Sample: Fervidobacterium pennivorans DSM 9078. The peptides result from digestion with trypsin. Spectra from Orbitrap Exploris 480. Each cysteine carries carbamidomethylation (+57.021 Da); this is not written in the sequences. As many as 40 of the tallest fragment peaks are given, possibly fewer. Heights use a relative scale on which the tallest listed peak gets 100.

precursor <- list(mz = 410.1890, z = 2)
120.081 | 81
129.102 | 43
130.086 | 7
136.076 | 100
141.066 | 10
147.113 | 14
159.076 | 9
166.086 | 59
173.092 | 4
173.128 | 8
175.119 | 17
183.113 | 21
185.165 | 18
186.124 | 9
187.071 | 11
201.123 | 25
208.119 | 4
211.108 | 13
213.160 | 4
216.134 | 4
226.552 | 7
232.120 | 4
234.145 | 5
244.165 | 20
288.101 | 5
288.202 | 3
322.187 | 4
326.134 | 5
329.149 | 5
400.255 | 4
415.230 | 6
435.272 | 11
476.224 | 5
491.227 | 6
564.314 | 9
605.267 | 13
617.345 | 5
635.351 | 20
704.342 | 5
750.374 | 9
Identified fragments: y1 at 166.086 | y2 at 329.149 | b2 at 186.124 | b5 at 491.227 | int(KS) at 216.134 | Imm-F at 120.081 | Imm-Y at 136.076
Candidate: GKSSMYF - favoured, 80%
Measured neutral mass: 818.363 Da